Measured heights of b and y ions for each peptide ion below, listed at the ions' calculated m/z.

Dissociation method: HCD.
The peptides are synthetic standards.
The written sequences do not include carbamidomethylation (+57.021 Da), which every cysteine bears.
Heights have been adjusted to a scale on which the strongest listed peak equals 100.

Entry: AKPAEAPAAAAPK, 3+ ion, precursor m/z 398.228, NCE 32
147.113 12 y1
200.139 8 b2
229.142 1 y5(2+)
244.166 100 y2
249.140 1 b5(2+)
284.658 2 b6(2+)
297.192 3 b3
313.187 41 y7(2+)
315.203 20 y3
333.184 3 b7(2+)
368.229 4 b4
368.703 1 b8(2+)
386.240 16 y4
457.277 38 y5
497.272 18 b5
528.314 40 y6
568.309 21 b6
625.367 29 y7
665.362 1 b7
696.404 3 y8
736.399 4 b8
807.436 1 b9
825.446 2 y9
896.484 3 y10

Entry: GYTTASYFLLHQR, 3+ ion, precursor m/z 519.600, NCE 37
175.119 100 y1
221.092 18 b2
303.178 46 y2
322.140 21 b3
440.236 76 y3
532.288 23 y8(2+)
553.320 79 y4
666.405 56 y5
813.473 67 y6
976.536 18 y7
1063.568 40 y8
1134.605 15 y9

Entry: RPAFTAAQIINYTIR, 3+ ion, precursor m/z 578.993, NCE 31
175.119 23 y1
254.161 3 b2
287.161 2 b5(2+)
288.203 6 y2
322.679 10 b6(2+)
325.198 2 b3
358.198 25 b7(2+)
389.251 12 y3
390.224 2 y6(2+)
422.227 21 b8(2+)
472.267 4 b4
478.769 10 b9(2+)
552.314 33 y4
573.314 16 b5
644.352 61 b6
666.357 100 y5
673.864 6 b12(2+)
715.389 44 b7
779.441 92 y6
843.447 95 b8
892.525 40 y7
956.531 30 b9
1020.584 10 y8
1069.615 2 b10

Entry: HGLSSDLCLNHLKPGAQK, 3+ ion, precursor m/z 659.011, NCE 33
147.113 87 y1
195.088 74 b2
275.171 9 y2
308.172 21 b3
355.677 7 b7(2+)
439.764 8 y8(2+)
500.283 100 y5
597.263 34 b6
617.785 25 b11(2+)
628.378 36 y6
633.343 8 y11(2+)
674.327 11 b12(2+)
689.885 8 y12(2+)
710.347 23 b7
738.375 10 b13(2+)
741.462 19 y7
747.398 7 y13(2+)
834.430 14 y15(2+)
850.930 9 b16(2+)
870.377 22 b8
878.521 12 y8
919.483 20 y17(2+)
992.564 14 y9
1097.504 24 b10

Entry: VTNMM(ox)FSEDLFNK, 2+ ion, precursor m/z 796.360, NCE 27
147.113 17 y1
201.123 32 b2
261.156 31 y2
315.166 49 b3
408.224 42 y3
521.308 21 y4
573.760 10 y9(2+)
593.242 13 b5
636.335 12 y5
639.281 15 y10(2+)
696.302 31 y11(2+)
746.826 23 y12(2+)
765.378 20 y6
852.410 64 y7
999.478 100 y8
1146.514 72 y9
1277.554 34 y10
1391.597 35 y11

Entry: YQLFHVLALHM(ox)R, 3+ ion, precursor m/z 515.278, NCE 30
175.119 9 y1
230.110 8 y3(2+)
286.652 7 y4(2+)
292.129 94 b2
322.154 10 y2
345.174 14 b5(2+)
378.713 8 y6(2+)
394.708 9 b6(2+)
405.213 17 b3
428.247 7 y7(2+)
451.250 2 b7(2+)
459.213 40 y3
496.777 66 y8(2+)
570.311 35 y9(2+)
572.297 31 y4
626.853 100 y10(2+)
643.334 56 y5
689.341 19 b5
690.882 22 y11(2+)
756.419 83 y6
788.409 12 b6
855.487 40 y7
972.530 8 b8
992.546 9 y8
1085.614 2 b9

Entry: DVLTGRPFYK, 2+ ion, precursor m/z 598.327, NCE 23
147.113 21 y1
215.103 55 b2
310.176 11 y2
328.187 21 b3
429.234 11 b4
434.737 15 y7(2+)
443.743 2 b8(2+)
491.279 100 y8(2+)
525.274 4 b9(2+)
540.814 47 y9(2+)
554.297 14 y4
642.357 14 b6
710.398 3 y5
767.420 28 y6
868.468 52 y7
886.478 11 b8
981.552 34 y8
1049.542 17 b9

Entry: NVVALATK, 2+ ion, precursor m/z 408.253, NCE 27
147.113 4 y1
214.119 27 b2
248.160 12 y2
252.163 1 y5(2+)
301.697 2 y6(2+)
313.187 5 b3
319.198 15 y3
351.231 1 y7(2+)
384.224 1 b4
432.282 11 y4
503.319 36 y5
602.387 100 y6
701.456 3 y7

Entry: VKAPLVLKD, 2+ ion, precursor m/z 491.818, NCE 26
134.045 1 y1
228.171 38 b2
262.140 14 y2
299.208 20 b3
342.718 4 y6(2+)
375.224 10 y3
378.237 2 y7(2+)
425.300 2 b8(2+)
442.284 37 y8(2+)
474.292 6 y4
509.345 3 b5
587.376 2 y5
608.413 7 b6
684.429 58 y6
721.497 15 b7
755.466 100 y7
849.592 1 b8
883.561 7 y8

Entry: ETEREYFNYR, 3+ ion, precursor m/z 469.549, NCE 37
175.119 59 y1
231.098 2 b2
300.150 1 y4(2+)
338.182 29 y2
452.225 69 y3
516.241 6 b4
524.254 9 y7(2+)
588.775 13 y8(2+)
599.294 100 y4
639.299 11 y9(2+)
645.284 7 b5
762.357 36 y5
808.347 2 b6
891.400 7 y6

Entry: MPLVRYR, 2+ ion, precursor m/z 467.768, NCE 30
175.119 36 y1
229.101 4 b2
297.180 2 y4(2+)
338.182 8 y2
342.185 10 b3
353.722 7 y5(2+)
402.248 100 y6(2+)
441.253 2 b4
494.283 4 y3
593.352 6 y4
597.354 6 b5
706.436 12 y5
760.417 5 b6
803.489 18 y6